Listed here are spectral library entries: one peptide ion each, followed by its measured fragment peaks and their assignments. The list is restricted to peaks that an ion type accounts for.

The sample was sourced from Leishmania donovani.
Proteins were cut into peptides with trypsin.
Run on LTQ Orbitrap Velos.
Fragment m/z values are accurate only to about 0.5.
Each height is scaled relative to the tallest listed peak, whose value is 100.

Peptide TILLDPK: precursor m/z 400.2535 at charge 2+
585.35;100 y5
187.09;64 a2
244.09;43 y2
215.05;36 b2
556.28;29 b5
472.25;12 y4
328.25;11 b3
586.44;7 y5 13C
226.14;6 y2-H2O
129.08;6 y1-H2O
359.23;4 y3
557.37;3 b5 13C
147.03;2 y1
Match probability: 99%

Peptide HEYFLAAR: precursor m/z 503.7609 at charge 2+
740.46;100 y6
869.49;45 y7
577.38;35 y5
267.09;35 b2
249.13;32 b2-H2O
412.25;22 b3-H2O
430.30;15 y4 or b3
239.18;10 a2
175.13;5 y1
317.28;4 y3
832.53;4 b7
246.22;3 y2
158.12;2 y1-NH3
851.51;2 y7-H2O
Match probability: 99%

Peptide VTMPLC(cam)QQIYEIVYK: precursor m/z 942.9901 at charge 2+
777.70;100 y12++
1553.81;79 y12
1343.90;46 y10
814.62;43 y6
1055.66;43 y8
842.96;37 y13++
1344.73;27 y10 13C
796.43;19 y6-H2O
1456.88;16 y11
1476.76;16 b12
684.36;14 b6-H2O
813.51;13 b7-NH3
522.37;13 y4
409.19;13 y3
702.39;11 b6
1071.58;11 b9
1459.82;10 b12-NH3
Match probability: 99%